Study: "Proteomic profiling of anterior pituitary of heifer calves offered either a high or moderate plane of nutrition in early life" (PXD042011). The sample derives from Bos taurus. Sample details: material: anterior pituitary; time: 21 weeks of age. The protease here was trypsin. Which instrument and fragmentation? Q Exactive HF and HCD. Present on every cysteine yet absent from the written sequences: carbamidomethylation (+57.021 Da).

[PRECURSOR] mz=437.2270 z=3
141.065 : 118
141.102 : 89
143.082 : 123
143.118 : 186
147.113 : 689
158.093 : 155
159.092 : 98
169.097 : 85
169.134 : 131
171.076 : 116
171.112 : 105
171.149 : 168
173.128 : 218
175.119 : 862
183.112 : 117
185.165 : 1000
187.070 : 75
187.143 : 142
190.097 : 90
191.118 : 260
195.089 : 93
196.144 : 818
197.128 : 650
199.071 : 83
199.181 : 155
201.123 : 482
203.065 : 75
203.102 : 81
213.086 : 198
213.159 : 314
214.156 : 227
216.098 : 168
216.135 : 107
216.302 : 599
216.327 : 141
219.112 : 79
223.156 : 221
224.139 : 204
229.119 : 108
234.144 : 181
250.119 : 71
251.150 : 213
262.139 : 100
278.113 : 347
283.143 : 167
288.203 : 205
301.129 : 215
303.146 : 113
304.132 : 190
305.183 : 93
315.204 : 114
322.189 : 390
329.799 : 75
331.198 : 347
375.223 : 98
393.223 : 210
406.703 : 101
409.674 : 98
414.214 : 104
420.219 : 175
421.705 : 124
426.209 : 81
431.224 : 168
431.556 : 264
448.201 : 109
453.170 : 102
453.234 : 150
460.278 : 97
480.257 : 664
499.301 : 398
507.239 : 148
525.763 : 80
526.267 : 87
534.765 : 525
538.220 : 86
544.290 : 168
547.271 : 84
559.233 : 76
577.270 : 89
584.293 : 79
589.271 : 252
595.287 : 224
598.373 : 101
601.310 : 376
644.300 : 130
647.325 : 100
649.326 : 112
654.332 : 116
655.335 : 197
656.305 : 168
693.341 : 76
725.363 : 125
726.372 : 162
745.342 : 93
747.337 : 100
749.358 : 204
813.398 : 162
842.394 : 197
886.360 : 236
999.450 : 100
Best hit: QIYRGPDSAFR (confidence 99%)
PTMs: none
Monoisotopic mass: 1308.6575 Da
Precursor mass error: +1.3 ppm
Share of listed intensity explained: 28%
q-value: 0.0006
Species: Bos taurus
Precursor neutral mass: 1308.659 Da
Residues the ladder does not order: Q1-I2, G5-P6
Peak identities:
y1-NH3: 158.09
y1: 175.12
a2: 214.16
b2-H2O: 224.14
y2: 322.19
y3: 393.22
b7-H2O²⁺: 406.70
internal RGPD: 426.21
p-H2O³⁺: 431.22
p-NH3³⁺: 431.56
y8²⁺: 453.23
y4: 480.26
y9-H2O²⁺: 525.76
y9-H2O²⁺ isotope: 526.27
y9²⁺: 534.77
b4-NH3: 544.29
y5-H2O: 577.27
y5: 595.29
b5-NH3: 601.31
p²⁺: 655.34
y7: 749.36
b7-NH3: 813.40